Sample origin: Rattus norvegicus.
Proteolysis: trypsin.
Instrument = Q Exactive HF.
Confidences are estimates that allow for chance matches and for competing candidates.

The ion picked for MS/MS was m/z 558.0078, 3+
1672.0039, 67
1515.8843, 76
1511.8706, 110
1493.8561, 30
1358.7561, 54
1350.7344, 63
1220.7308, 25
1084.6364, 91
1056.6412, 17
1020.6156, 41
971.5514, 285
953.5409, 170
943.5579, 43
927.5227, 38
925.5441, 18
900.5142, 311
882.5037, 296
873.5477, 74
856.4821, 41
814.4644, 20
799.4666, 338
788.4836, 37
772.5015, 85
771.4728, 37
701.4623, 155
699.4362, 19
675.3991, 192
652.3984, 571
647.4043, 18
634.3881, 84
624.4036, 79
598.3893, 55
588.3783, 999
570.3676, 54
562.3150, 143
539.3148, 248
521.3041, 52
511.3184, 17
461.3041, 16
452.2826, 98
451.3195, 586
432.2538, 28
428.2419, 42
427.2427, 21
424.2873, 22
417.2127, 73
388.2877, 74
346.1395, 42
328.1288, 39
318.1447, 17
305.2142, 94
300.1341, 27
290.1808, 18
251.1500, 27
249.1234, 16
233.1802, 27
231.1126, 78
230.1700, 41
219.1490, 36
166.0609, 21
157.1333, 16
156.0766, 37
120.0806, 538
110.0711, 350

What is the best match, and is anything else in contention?
(+304.21)-FSLFTAIHK(+304.21) - almost certain, 99%

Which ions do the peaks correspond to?
110.07 [Imm-H], 120.08 [Imm-F], 231.11 [internal FT-H2O], 249.12 [internal FT], 251.15 [internal IH], 305.21 [intact tag], 424.29 [a1], 451.32 [y1], 452.28 [b1], 511.32 [a2], 521.30 [b2-H2O], 539.31 [b2], 570.37 [y2-H2O], 588.38 [y2], 624.40 [a3], 634.39 [b3-H2O], 652.40 [b3], 701.46 [y3], 771.47 [a4], 772.50 [y4], 799.47 [b4], 873.55 [y5], 882.50 [b5-H2O], 900.51 [b5], 943.56 [a6], 953.54 [b6-H2O], 971.55 [b6], 1020.62 [y6], 1056.64 [a7], 1084.64 [b7], 1220.73 [y8], 1672.00 [p]

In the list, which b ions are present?
b1, b2, b3, b4, b5, b6 and b7.